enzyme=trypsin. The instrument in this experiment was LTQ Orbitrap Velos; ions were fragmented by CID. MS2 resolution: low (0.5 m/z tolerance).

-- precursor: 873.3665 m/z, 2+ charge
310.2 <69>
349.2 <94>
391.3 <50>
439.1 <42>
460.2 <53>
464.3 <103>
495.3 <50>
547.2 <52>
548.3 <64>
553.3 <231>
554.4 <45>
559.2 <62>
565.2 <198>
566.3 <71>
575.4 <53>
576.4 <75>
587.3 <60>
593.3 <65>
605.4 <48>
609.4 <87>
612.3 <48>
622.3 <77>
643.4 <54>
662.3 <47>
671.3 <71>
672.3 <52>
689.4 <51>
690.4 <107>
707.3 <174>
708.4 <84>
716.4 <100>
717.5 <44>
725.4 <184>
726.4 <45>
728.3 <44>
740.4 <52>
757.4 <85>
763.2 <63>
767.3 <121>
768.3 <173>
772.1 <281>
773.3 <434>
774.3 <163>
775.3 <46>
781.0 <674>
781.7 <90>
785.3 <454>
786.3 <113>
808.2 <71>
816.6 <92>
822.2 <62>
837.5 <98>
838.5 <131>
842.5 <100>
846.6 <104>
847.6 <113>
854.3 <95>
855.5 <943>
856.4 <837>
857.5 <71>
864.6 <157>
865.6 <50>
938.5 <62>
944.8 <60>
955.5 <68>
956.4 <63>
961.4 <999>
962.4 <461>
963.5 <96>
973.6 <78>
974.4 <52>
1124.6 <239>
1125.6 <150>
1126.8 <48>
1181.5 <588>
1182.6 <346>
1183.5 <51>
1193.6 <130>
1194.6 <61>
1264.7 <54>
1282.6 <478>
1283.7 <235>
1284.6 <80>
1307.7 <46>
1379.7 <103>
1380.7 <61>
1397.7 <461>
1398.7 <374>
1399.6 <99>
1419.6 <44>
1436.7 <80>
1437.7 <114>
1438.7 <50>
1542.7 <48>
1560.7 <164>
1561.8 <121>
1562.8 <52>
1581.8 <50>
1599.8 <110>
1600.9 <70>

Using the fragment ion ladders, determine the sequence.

Precursor m/z = 873.3665, charge = 2+, neutral mass = 1744.718 Da.

The y ladder begins at 19.018 (water plus a proton) and is read from the C-terminus:
y2 310.2: +291.2 = tentatively K/Q + Y, order unknown
y3 439.1: +128.9 = E
y4 553.3: +114.2 = N
y5 716.4: +163.1 = Y
y6 773.3: +56.9 = G
y8 961.4: +188.1 = tentatively G + M, or S + T, order unknown
y9 1124.6: +163.2 = Y
y10 1181.5: +56.9 = G
y11 1282.6: +101.1 = T
y12 1397.7: +115.1 = D
y13 1560.7: +163.0 = Y
Step from the final y ion to the whole peptide (MH+): 185.0 = tentatively A + N, or G + K/Q, order unknown

b ladder, read from the N-terminal end, beginning with a proton (1.007):
b? 349.2: +348.2 = a gap, left open
b? 464.3: +115.1 = D
b? 565.2: +100.9 = T
b? 622.3: +57.1 = G
b? 785.3: +163.0 = Y
b? 973.6: +188.3 = tentatively G + M, or S + T, order unknown
b? 1193.6: +220.0 = tentatively G + Y, order unknown
b? 1307.7: +114.1 = N
b? 1436.7: +129.0 = E
b? 1599.8: +163.1 = Y
Step from the last b ion to MH+ less water: 127.9 = K/Q

The steps fix (185.0 Da)YDTGY(188.3 Da)GYNEY(K/Q), where a mass stands for residues that they leave open.

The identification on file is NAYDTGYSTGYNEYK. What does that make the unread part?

185.0 = NA (calculated 185.080)
188.3 = ST (calculated 188.080)
Calculated mass 1744.722 Da; observed 1744.718 Da.

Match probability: 99%
Identified fragments:
961.4,y(8)
781.0,y(13)++
1181.5,y(10)
1282.6,y(11)
962.4,y(8) isotope
1397.7,y(12)
785.3,b(7)
773.3,y(6)
1398.7,y(12) isotope
1182.6,y(10) isotope
772.1,y(13)-H2O++
1124.6,y(9)
1283.7,y(11) isotope
553.3,y(4)
565.2,b(5)
768.3,b(7)-NH3
1560.7,y(13)
774.3,y(6) isotope
864.6,precursor-H2O++
1125.6,y(9) isotope
1193.6,b(11)
767.3,b(7)-H2O
1561.8,y(13) isotope
786.3,b(7) isotope
1599.8,b(14)
690.4,y(12)-H2O++
1379.7,y(12)-H2O
464.3,b(4)
716.4,y(5)
854.3,b(8)-H2O
349.2,b(3)
816.6,y(14)++
757.4,a(7)
1436.7,b(13)
973.6,b(9)
622.3,b(6)
566.3,b(5) isotope
1600.9,b(14) isotope
310.2,y(2)
955.5,b(9)-H2O
548.3,b(5)-NH3
1194.6,b(11) isotope
1264.7,y(11)-H2O
974.4,b(9) isotope
547.2,b(5)-H2O
605.4,b(6)-NH3
1542.7,y(13)-H2O
1307.7,b(12)
554.4,y(4) isotope
1419.6,b(13)-NH3
717.5,y(5) isotope
439.1,y(3)